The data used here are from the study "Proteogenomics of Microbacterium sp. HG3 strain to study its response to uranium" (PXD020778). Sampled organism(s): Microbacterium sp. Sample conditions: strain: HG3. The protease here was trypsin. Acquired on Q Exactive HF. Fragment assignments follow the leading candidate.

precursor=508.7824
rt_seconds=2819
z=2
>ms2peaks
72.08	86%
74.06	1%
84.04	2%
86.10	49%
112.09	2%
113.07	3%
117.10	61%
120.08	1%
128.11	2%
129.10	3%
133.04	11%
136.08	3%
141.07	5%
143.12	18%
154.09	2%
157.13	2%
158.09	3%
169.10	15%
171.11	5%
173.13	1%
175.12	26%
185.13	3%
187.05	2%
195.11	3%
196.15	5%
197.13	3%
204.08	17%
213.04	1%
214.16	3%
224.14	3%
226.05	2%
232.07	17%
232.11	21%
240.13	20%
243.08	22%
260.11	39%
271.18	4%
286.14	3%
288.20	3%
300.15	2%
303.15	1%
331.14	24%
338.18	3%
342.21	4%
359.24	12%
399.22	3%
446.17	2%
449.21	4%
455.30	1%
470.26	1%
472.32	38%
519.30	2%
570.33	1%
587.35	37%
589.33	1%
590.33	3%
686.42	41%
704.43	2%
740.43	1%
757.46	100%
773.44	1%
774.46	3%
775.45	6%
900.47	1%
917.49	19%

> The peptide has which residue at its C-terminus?
Arginine, i.e. R.

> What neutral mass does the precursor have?
It is 1015.550 Da, since (m/z − 1.00728) × 2 gives that value.

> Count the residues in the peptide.
A total of 9 residues.

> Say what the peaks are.
m/z 175.12: y1 +R
m/z 288.20: y2 +L
m/z 359.24: y3 +A
m/z 472.32: y4 +I
m/z 587.35: y5 +D
m/z 686.42: y6 +V
m/z 757.46: y7 +A
m/z 917.49: y8 +C(cam)
m/z 260.11: b2 +VC(cam)
m/z 331.14: b3 +A
m/z 158.09: y1-NH3
m/z 271.18: y2-NH3
m/z 342.21: y3-NH3
m/z 455.30: y4-NH3
m/z 740.43: y7-NH3
m/z 900.47: y8-NH3
m/z 232.11: a2
m/z 303.15: a3
m/z 143.12: internal AV-CO
m/z 157.13: internal IA-CO
m/z 171.11: internal AV
m/z 185.13: internal IA
m/z 204.08: internal C(cam)A-CO
m/z 232.07: internal C(cam)A
m/z 286.14: internal AVD
m/z 300.15: internal DIA
m/z 399.22: internal AVDI
m/z 446.17: internal C(cam)AVD
m/z 72.08: Imm-V
m/z 86.10: Imm-L/I
m/z 112.09: Imm-R-NH3
m/z 133.04: Imm-C(cam)

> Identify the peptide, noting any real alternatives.
VC(cam)AVDIALR
Estimated confidence: 0.99

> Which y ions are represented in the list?
y1, y2, y3, y4, y5, y6, y7 and y8.

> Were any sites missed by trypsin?
There are none.